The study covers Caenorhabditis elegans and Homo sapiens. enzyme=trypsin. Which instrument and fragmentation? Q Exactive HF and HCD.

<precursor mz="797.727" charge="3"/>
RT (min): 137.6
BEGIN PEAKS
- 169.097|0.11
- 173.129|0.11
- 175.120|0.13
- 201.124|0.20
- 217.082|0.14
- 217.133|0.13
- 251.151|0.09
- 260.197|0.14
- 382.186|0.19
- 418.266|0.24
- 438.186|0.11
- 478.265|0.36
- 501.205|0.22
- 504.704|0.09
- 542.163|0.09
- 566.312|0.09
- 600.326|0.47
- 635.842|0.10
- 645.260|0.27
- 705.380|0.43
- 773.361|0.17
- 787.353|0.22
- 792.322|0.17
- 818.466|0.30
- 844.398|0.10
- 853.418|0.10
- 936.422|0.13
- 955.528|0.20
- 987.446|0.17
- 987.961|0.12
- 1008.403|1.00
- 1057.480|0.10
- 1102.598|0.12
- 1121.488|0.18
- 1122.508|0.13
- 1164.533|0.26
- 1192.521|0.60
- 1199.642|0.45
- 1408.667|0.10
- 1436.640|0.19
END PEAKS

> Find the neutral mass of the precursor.
2390.159 Da, obtained as 3 × (m/z − 1.00728).

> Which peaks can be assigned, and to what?
ion	m/z
y2 +LK	260.197
y4 +AS	418.266
y7 +ATD	705.380
y8 +I	818.466
y9 +H	955.528
y9(2+)	478.265
y10 +F	1102.598
y11 +P	1199.642
y11(2+)	600.326
y12(2+) +A	635.842
b4	501.205
b6 +SG	645.260
b7 +F	792.322
b9 +TD	1008.403
b9(2+)	504.704
b10 +L	1121.488
b11 +A	1192.521
b13 +PF	1436.640
b14(2+) +H	787.353
b18(2+)	987.446
y4-NH3(2+)	201.124
b8-H2O(2+)	438.186
b20-H2O(2+)	1057.480
a11	1164.533
internal AP	169.097
internal TD	217.082
internal HI	251.151
internal PFH	382.186
internal PFHIA	566.312

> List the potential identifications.
RNDDSGFTDLAPFHIATDASLK
Confidence: confident

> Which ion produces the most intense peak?
The peak at m/z 1008.403 is b9: the first 9 residues (RNDDSGFTD), charge 1+.